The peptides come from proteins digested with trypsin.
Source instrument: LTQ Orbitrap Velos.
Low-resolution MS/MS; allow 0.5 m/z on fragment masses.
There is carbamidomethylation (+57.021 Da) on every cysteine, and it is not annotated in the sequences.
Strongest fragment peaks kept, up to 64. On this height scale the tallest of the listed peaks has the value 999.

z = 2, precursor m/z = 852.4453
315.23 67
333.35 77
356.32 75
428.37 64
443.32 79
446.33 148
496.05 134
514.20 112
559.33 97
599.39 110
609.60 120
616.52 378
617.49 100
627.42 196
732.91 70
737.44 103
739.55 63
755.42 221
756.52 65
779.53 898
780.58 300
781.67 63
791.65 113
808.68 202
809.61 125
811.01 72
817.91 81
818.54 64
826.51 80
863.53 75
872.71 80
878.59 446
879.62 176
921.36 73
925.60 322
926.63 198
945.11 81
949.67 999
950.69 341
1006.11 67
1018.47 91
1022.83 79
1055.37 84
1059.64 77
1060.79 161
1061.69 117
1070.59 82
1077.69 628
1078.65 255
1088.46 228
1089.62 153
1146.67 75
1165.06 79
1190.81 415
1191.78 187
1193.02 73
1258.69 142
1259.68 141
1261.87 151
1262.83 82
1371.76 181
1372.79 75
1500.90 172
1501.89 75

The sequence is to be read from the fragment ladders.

Precursor at m/z 852.4453 and 2+, hence neutral mass 1702.876 Da.

y ladder from the C-terminus, baseline water + proton = 19.018:
y 333.35: +314.33 = a gap that could be K/Q + W
y 446.33: +112.98 = L/I
y 559.33: +113.00 = L/I
y 616.52: +57.19 = G
y 779.53: +163.01 = Y
y 878.59: +99.06 = V
y 949.67: +71.08 = A
y 1077.69: +128.02 = K/Q
y 1190.81: +113.12 = L/I
y 1261.87: +71.06 = A
What is left from the last y ion to MH+: 442.01 = an unassigned stretch

b series, reading in from the N-terminus, initial value a proton (1.007):
b 443.32: +442.31 = an unassigned stretch
b 514.20: +70.88 = A
b 627.42: +113.22 = L/I
b 755.42: +128.00 = K/Q
b 826.51: +71.09 = A
b 925.60: +99.09 = V
b 1258.69: +333.09 = a gap that could be F + W, or M(+15.99) + W
b 1371.76: +113.07 = L/I
b 1500.90: +129.14 = E
The last b ion falls 184.97 short of MH+ minus water, which corresponds to a gap that could be A + N, or G + K/Q

That gives <gap 442.31>AL(K/Q)AVYGLLE<gap 184.97>; these steps do not settle the rest. L is written for L/I.

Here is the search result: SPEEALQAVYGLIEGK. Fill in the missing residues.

442.31 Da is SPEE, whose residues add up to 442.170.
184.97 Da is GK, whose residues add up to 185.116.
Calculated mass 1702.878 Da; observed 1702.876 Da.

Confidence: firm, 99%
Fragment assignments:
- y3, 333.35
- y4, 446.33
- y5, 559.33
- y6, 616.52
- y7, 779.53
- y8, 878.59
- y9, 949.67
- y10, 1077.69
- y11, 1190.81
- y12, 1261.87
- b4, 443.32
- b5, 514.20
- b6, 627.42
- b7, 755.42
- b8, 826.51
- b9, 925.60
- b12, 1258.69
- b13, 1371.76
- b14, 1500.90
- y3-H2O, 315.23
- y4-H2O, 428.37
- y10-H2O, 1059.64
- b7-H2O, 737.44
- b10-H2O, 1070.59
- a6 or y6-NH3, 599.39
- y6 iso1, 617.49
- b7 iso1, 756.52
- y7 iso1, 780.58
- y8 iso1, 879.62
- b9 iso1, 926.63
- y9 iso1, 950.69
- y10 iso1, 1078.65
- y11 iso1, 1191.78
- b12 iso1, 1259.68
- y12 iso1, 1262.83